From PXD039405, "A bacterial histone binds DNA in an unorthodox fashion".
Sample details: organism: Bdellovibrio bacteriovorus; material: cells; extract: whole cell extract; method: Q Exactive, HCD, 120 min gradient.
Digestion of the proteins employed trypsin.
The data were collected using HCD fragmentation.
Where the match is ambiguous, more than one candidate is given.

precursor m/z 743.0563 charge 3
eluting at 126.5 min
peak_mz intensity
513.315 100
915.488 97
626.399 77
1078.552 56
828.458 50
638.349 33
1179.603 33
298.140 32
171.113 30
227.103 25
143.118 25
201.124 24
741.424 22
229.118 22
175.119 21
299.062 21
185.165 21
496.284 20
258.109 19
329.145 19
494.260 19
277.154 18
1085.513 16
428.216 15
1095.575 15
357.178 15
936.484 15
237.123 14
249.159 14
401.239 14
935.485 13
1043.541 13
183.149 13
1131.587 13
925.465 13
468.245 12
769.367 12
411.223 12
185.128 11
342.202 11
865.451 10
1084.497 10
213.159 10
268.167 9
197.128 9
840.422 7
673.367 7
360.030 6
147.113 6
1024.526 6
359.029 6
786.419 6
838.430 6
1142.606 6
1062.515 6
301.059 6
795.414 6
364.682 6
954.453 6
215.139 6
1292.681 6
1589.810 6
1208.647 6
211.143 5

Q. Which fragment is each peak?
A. 175.119 y1; 513.315 y4; 626.399 y5; 741.424 y6; 828.458 y7; 915.488 y8; 1078.552 y9; 1179.603 y10; 1292.681 y11; 1589.810 y14; 795.414 y14(2+); 171.113 b2; 357.178 b4; 428.216 b5; 638.349 b7; 935.485 b10; 496.284 y4-17; 673.367 y12-18(2+); 143.118 a2; 183.149 PL-28 internal; 185.128 AL internal; 197.128 LT-18 internal; 201.124 DL-28 internal; 211.143 PL internal; 215.139 LT internal; 227.103 PE internal; 229.118 DL internal; 258.109 AAD internal; 298.140 PEA internal; 329.145 AADA internal; 411.223 LPEA internal; 936.484 b10+i

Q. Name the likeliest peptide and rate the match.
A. VAADAPLPEALTYSSDLPLQR
Probability: 0.99

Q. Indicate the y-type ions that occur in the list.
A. y1, y4, y5, y6, y7, y8, y9, y10, y11 and y14.

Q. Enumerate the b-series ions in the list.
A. b2, b4, b5, b7 and b10.

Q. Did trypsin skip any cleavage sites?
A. Zero missed sites.

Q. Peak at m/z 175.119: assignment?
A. Assignment for m/z 175.119: y1, i.e. the last residue (R), charge 1+.